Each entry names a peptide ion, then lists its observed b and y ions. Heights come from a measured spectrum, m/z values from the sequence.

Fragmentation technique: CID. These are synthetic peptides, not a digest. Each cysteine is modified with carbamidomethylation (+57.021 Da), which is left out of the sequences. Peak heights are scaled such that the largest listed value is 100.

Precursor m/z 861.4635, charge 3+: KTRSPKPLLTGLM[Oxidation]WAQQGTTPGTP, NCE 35
274.140;1 "y3"
349.719;1 "b6^2"
371.193;7 "y4"
386.251;1 "b3"
398.245;1 "b7^2"
472.240;1 "y5"
473.283;1 "b4"
511.329;3 "b9^2"
561.853;3 "b10^2"
570.336;1 "b5"
573.288;1 "y6"
590.364;1 "b11^2"
630.309;1 "y7"
646.906;4 "b12^2"
698.431;4 "b6"
720.424;4 "b13^2"
758.368;2 "y8"
813.463;2 "b14^2"
886.427;1 "y9"
908.568;1 "b8"
913.011;3 "b16^2"
957.464;1 "y10"
977.041;8 "b17^2"
1005.551;1 "b18^2"
1007.027;1 "y19^2"
1021.652;1 "b9"
1056.075;12 "b19^2"
1099.070;19 "y21^2"
1106.599;100 "b20^2"
1122.699;1 "b10"
1143.543;1 "y11"
1155.125;1 "b21^2"
1179.721;1 "b11"
1183.636;9 "b22^2"
1227.644;2 "y23^2"
1234.160;51 "b23^2"
1290.578;1 "y12"
1292.805;1 "b12"
1403.662;1 "y13"
1439.840;1 "b13"
1460.684;1 "y14"
1561.732;1 "y15"
1674.816;1 "y16"
1696.957;1 "b15"

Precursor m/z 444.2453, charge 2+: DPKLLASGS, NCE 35
163.071;16 "y2"
213.087;3 "b2"
250.103;17 "y3"
284.179;1 "b5^2"
319.697;1 "b6^2"
321.140;55 "y4"
338.205;1 "y7^2"
341.182;9 "b3"
363.213;4 "b7^2"
386.732;24 "y8^2"
391.724;23 "b8^2"
434.225;15 "y5"
454.266;15 "b4"
547.309;10 "y6"
567.350;100 "b5"
638.387;73 "b6"
675.404;8 "y7"
725.419;44 "b7"
772.456;1 "y8"
782.441;35 "b8"

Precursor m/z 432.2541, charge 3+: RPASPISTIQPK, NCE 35
147.113;1 "y1"
206.619;1 "b4^2"
243.158;1 "y4^2"
244.166;7 "y2"
254.161;2 "b2"
255.145;48 "b5^2"
293.682;11 "y5^2"
311.687;56 "b6^2"
325.198;1 "b3"
337.198;41 "y6^2"
355.203;42 "b7^2"
372.224;9 "y3"
393.740;1 "y7^2"
405.727;21 "b8^2"
412.230;17 "b4"
442.266;6 "y8^2"
462.269;17 "b9^2"
485.308;28 "y4"
509.283;5 "b5"
521.301;1 "y10^2"
526.298;14 "b10^2"
569.827;1 "y11^2"
574.825;1 "b11^2"
586.356;21 "y5"
622.367;37 "b6"
673.388;100 "y6"
709.399;9 "b7"
786.472;1 "y7"
810.447;2 "b8"
883.525;1 "y8"
923.531;1 "b9"

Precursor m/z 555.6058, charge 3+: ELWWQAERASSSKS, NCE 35
161.092;1 "y3^2"
234.145;1 "y2"
243.134;3 "b2"
248.124;1 "y5^2"
321.177;3 "y3"
361.693;9 "y7^2"
408.209;14 "y4"
426.215;24 "y8^2"
429.213;5 "b3"
461.733;43 "y9^2"
495.241;15 "y5"
525.762;59 "y10^2"
566.278;9 "y6"
585.788;2 "b9^2"
615.293;2 "b4"
618.802;100 "y11^2"
629.304;3 "b10^2"
672.820;2 "b11^2"
711.842;34 "y12^2"
716.336;1 "b12^2"
722.379;1 "y7"
743.351;1 "b5"
768.384;3 "y13^2"
780.384;7 "b13^2"
814.388;1 "b6"
851.422;1 "y8"
922.459;1 "y9"
943.431;1 "b7"
1050.517;1 "y10"
1170.569;1 "b9"
1257.601;1 "b10"
1431.665;1 "b12"

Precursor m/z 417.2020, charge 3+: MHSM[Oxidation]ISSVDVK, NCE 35
147.113;9 "y1"
181.108;1 "y3^2"
246.181;23 "y2"
252.091;5 "b4^2"
269.107;3 "b2"
274.158;8 "y5^2"
308.633;31 "b5^2"
317.674;23 "y6^2"
352.149;100 "b6^2"
356.139;2 "b3"
361.208;11 "y3"
374.216;15 "y7^2"
395.665;35 "b7^2"
445.199;22 "b8^2"
460.277;16 "y4"
491.250;3 "y9^2"
503.174;56 "b4"
547.309;77 "y5"
552.247;6 "b10^2"
559.779;29 "y10^2"
616.258;21 "b5"
634.341;33 "y6"
703.290;4 "b6"
747.425;1 "y7"
790.322;1 "b7"
1004.418;1 "b9"

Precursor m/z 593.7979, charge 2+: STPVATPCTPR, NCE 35
175.119;1 "y1"
189.087;1 "b2"
272.172;1 "y2"
286.140;1 "b3"
366.179;1 "y6^2"
373.219;1 "y3"
385.208;2 "b4"
401.697;1 "y7^2"
451.232;1 "y8^2"
456.245;3 "b5"
499.758;100 "y9^2"
533.250;1 "y4"
550.282;1 "y10^2"
557.293;5 "b6"
630.303;12 "y5"
654.346;1 "b7"
731.350;8 "y6"
802.388;7 "y7"
814.376;1 "b8"
901.456;1 "y8"
915.424;1 "b9"
998.509;2 "y9"
1012.477;1 "b10"

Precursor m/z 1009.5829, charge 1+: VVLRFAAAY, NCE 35
312.228;2 "b3"
324.155;1 "y3"
395.193;1 "y4"
468.329;31 "b4"
542.261;6 "y5"
615.398;9 "b5"
686.435;11 "b6"
698.362;16 "y6"
757.472;22 "b7"
811.446;37 "y7"
828.509;100 "b8"
910.515;2 "y8"